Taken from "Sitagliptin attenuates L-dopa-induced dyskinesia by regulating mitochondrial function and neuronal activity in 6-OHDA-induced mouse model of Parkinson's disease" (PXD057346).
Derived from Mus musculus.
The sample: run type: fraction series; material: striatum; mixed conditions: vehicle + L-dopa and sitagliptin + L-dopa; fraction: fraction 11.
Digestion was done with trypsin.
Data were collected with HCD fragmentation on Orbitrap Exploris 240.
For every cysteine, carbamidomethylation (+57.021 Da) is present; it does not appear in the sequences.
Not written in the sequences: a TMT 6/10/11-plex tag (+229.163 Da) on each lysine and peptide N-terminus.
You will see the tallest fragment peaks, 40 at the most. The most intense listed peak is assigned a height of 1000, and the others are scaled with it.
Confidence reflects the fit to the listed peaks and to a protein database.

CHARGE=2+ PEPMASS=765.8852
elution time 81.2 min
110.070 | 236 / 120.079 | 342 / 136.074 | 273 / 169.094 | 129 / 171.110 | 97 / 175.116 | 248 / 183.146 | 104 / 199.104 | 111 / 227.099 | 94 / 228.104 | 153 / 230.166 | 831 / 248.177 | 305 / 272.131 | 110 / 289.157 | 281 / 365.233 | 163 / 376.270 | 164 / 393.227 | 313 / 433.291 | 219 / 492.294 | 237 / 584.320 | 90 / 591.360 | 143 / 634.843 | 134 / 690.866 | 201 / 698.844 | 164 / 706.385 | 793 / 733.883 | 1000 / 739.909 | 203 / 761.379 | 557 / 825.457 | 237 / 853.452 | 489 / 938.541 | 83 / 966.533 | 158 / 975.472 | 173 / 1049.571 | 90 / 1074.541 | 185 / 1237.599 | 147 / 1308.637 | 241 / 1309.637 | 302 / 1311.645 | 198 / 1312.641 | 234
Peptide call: YVVDFLM(+15.99)ENR, 0.99
Modifications: oxidation on M7
Monoisotopic mass: 1529.7751 Da
Mass error: -12.6 ppm
Explained intensity: 66%
Bonds covered: 8 of 9
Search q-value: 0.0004
Source protein: Translation initiation factor eIF2B subunit gamma (Eif2b3, B1AUN2)
Location: 210-219
Observed mass: 1529.756 Da
Order not shown by the fragments: M7-E8
Identified fragments: parent-CH4SO++ = 733.883, cleaved tag = 230.166, b4+ = 706.385, y6-CH4SO+ = 761.379, b5+ = 853.452, imm(F) = 120.079, b1+ = 393.227, y2+ = 289.157, imm(Y) = 136.074, y1+ = 175.116, b2+ = 492.294, a5+ = 825.457, y9-CH4SO+ = 1074.541, y8-CH4SO+ = 975.472, a1+ = 365.233, b6+ = 966.533, b3+ = 591.360, y2-NH3+ = 272.131, b7-CH4SO+ = 1049.571, a6+ = 938.541